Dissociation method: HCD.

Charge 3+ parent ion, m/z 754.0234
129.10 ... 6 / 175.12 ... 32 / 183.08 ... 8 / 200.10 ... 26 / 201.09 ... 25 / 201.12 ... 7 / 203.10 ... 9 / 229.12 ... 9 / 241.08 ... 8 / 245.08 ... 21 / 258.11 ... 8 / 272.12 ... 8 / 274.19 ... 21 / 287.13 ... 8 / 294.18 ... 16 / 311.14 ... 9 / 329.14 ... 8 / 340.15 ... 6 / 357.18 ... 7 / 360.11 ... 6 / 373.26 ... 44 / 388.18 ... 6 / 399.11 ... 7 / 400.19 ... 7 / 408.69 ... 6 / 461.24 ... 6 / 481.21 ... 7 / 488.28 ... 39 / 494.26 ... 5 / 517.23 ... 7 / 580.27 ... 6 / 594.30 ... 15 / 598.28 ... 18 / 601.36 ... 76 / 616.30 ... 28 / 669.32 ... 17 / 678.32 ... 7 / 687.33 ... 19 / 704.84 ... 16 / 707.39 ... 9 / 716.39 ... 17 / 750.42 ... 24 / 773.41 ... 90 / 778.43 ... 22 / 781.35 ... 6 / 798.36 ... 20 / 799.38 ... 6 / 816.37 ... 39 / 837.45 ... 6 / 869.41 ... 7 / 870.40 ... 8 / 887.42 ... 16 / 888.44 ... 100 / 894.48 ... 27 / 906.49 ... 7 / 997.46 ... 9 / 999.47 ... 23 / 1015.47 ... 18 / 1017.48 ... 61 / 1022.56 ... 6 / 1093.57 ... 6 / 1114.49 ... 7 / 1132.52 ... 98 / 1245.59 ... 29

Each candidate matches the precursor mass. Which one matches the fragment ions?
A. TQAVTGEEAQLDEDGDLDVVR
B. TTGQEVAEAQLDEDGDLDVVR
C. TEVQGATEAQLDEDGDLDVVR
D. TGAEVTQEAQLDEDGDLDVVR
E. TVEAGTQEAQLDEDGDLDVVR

Choose B, TTGQEVAEAQLDEDGDLDVVR. For the b and y ions, the match counts are 15 for A, 19 for B, 15 for C, 15 for D and 16 for E.

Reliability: near certain
Annotated peaks:
- y8, 888.44
- y10, 1132.52
- y7, 773.41
- y5, 601.36
- y9, 1017.48
- y3, 373.26
- y4, 488.28
- b8, 816.37
- y1, 175.12
- y11, 1245.59
- b6, 616.30
- internal AQ, 200.10
- internal AE, 201.09
- y9-H2O, 999.47
- internal DE, 245.08
- y2, 274.19
- b8-H2O, 798.36
- b7, 687.33
- b10, 1015.47
- b6-H2O, 598.28
- b7-H2O, 669.32
- y6, 716.39
- b9, 887.42
- b10-H2O, 997.46
- b2, 203.10
- internal EV, 229.12
- internal EAQ-H2O, 311.14
- internal QE, 258.11
- internal AEA, 272.12
- internal TGQ, 287.13
- internal EAQ, 329.14
- internal AE-H2O, 183.08
- internal EV-CO, 201.12
- y10-H2O, 1114.49
- internal QEV, 357.18
- y12-H2O++, 678.32
- b5, 517.23
- b4, 388.18